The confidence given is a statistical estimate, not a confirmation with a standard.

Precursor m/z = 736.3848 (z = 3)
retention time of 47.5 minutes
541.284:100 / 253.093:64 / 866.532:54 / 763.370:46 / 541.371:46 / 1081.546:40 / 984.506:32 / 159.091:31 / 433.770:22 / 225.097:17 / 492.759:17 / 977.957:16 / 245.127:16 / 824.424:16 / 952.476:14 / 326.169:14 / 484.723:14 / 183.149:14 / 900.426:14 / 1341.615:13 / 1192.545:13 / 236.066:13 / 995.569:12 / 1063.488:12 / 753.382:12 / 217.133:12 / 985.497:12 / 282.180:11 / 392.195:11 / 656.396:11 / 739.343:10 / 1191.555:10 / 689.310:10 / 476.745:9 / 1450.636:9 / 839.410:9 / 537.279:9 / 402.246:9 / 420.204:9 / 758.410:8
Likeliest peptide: LPDRDGVAQEMEPIDPLALK
ID confidence: 0.90
Modifications: none | Formula: C96H159N25O32S | Mass error: +1.0 ppm | Matched intensity: 31% | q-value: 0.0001 | Organism: Toxoplasma gondii
Matched peaks: 541.371 (y5+); 656.396 (y6+); 866.532 (y8+); 433.770 (y8++); 995.569 (y9+); 326.169 (b3+); 753.382 (b7+); 824.424 (b8+); 952.476 (b9+); 476.745 (b9++); 1341.615 (b12+); 183.149 (a2+); 282.180 (internal PLA)

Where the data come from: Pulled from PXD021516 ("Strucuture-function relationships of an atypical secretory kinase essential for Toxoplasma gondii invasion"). The material is from Toxoplasma gondii GT1. Cleavage enzyme: trypsin. Instrument: Q Exactive Plus.